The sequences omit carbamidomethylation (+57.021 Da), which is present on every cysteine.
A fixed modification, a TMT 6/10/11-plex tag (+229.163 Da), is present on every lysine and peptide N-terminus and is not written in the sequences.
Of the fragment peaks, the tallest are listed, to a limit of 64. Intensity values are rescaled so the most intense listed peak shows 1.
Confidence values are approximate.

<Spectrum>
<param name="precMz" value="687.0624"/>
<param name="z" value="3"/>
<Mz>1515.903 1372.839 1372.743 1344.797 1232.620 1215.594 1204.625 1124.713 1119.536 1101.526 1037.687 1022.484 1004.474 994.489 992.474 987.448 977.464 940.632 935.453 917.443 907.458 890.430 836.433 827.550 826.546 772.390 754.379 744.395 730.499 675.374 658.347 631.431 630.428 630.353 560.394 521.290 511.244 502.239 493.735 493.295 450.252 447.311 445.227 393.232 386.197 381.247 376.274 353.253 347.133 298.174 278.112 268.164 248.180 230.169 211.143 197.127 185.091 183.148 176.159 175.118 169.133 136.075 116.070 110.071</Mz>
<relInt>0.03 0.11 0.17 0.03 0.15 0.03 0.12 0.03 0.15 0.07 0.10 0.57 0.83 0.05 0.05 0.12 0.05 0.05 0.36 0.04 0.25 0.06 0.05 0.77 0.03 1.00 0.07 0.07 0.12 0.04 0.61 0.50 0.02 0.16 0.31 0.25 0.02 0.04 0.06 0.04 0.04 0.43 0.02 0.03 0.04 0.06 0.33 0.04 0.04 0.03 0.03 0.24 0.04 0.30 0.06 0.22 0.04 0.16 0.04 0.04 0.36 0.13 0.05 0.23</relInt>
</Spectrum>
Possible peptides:
- YGAHNYSPLPVALAK | confident
Precursor mass error: -0.7 ppm | Matched intensity: 89% | Backbone bonds with an ion: 14 of 14 | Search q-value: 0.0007 | Order not shown by the fragments: none
Fragment matches: 110.07: H immonium; 136.08: Y immonium; 169.13: internal PV-CO; 183.15: internal PL-CO; 185.09: internal SP; 197.13: internal PV; 211.14: internal PL; 230.17: cleaved tag; 268.16: internal PVA; 278.11: internal NY; 298.17: internal SPL; 376.27: y(1); 381.25: internal LPVA; 393.23: b(1); 447.31: y(2); 450.25: b(2); 493.30: a(3); 521.29: b(3); 560.39: y(3); 630.35: a(4); 631.43: y(4); 658.35: b(4); 730.50: y(5); 744.40: a(5); 754.38: b(5)-H2O; 772.39: b(5); 827.55: y(6); 907.46: a(6); 917.44: b(6)-H2O; 935.45: b(6); 940.63: y(7); 994.49: a(7); 1004.47: b(7)-H2O; 1022.48: b(7); 1037.69: y(8); 1101.53: b(8)-H2O; 1119.54: b(8); 1124.71: y(9); 1204.63: a(9); 1215.59: b(9)-NH3; 1232.62: b(9)

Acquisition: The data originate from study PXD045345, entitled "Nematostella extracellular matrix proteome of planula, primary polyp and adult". Sample organism: Nematostella vectensis. Sample details: material: decellularized mesoglea (extracellular matrix). Peptides were produced with trypsin as the protease. MS/MS acquired on Q Exactive.